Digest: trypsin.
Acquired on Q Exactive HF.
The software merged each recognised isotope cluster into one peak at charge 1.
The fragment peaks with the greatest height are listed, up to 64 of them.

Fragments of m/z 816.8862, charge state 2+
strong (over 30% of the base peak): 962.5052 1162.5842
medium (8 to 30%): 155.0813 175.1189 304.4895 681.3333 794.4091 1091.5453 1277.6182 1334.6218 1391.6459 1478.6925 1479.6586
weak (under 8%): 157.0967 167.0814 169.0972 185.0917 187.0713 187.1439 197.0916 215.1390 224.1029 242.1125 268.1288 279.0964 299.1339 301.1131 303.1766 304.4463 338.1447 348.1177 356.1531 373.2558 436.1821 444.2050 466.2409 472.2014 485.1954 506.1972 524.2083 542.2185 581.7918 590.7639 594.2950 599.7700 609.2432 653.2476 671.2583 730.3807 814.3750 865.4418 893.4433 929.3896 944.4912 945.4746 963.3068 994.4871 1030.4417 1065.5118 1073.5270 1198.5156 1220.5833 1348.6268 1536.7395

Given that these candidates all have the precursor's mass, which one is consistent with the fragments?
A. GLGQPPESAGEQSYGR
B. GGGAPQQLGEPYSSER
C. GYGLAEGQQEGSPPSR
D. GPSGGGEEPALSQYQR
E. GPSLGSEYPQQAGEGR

The answer is D, GPSGGGEEPALSQYQR. Matched fragment ions of the b and y series: 2 for A, 1 for B, 1 for C, 20 for D and 5 for E.

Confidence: 99%
Assigned peaks: 155.08: b2 | 157.10: internal PS-CO | 167.08: internal PS-H2O | 169.10: internal PA | 175.12: y1 | 185.09: internal PS | 187.07: internal GE | 224.10: b3-H2O | 242.11: b3 | 299.13: b4 | 301.11: internal GGGE | 303.18: y2 | 338.14: b5-H2O | 356.15: b5 | 466.24: y3 | 485.20: internal PSGGGE | 524.21: b7-H2O | 542.22: b7 | 594.30: y4 | 653.25: b8-H2O | 671.26: b8 | 681.33: y5 | 794.41: y6 | 865.44: y7 | 944.49: y8-H2O | 945.47: y8-NH3 | 962.51: y8 | 1073.53: y9-H2O | 1091.55: y9 | 1220.58: y10 | 1277.62: y11 | 1334.62: y12 | 1391.65: y13 | 1478.69: y14